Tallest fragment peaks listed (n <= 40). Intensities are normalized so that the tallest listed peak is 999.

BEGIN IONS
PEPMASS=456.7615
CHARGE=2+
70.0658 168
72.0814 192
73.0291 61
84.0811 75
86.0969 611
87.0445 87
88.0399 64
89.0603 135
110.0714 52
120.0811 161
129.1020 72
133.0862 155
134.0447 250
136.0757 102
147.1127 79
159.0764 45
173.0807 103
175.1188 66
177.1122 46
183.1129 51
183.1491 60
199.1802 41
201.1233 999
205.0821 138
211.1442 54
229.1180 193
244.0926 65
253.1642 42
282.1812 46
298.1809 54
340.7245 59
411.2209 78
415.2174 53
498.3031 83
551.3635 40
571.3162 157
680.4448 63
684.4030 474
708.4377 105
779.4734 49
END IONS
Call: DLLRPLAD (almost certain)
Modified residues: none; Theoretical neutral mass: 911.5076 Da; Explained intensity: 67%; Bonds covered: 6 of 7; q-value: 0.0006; Measured neutral mass: 911.508 Da; Peptide ends: one end was not made by the enzyme; Residues the ladder does not order: D1-L2
Ion assignments: 134.04 = y1; 205.08 = y2; 415.22 = y4; 571.32 = y5; 684.40 = y6; 229.12 = b2; 498.30 = b4; 298.18 = b5++; 708.44 = b6; 779.47 = b7; 88.04 = a1; 201.12 = a2; 680.44 = a6; 183.15 = internal PL-CO; 211.14 = internal PL; 282.18 = internal PLA; 70.07 = immonium P; 86.10 = immonium L/I

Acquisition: The sample analysed here came from Arabidopsis thaliana. Sample conditions: strain: Col-0; material: root; treatment: biotin 150 µM, 1 h; extract: streptavidin pull-down of biotinylated proteins. Peptides were produced with trypsin as the protease. Spectrometer: Q Exactive HF. Fragments with a clear isotope pattern were recalculated as singly charged ions.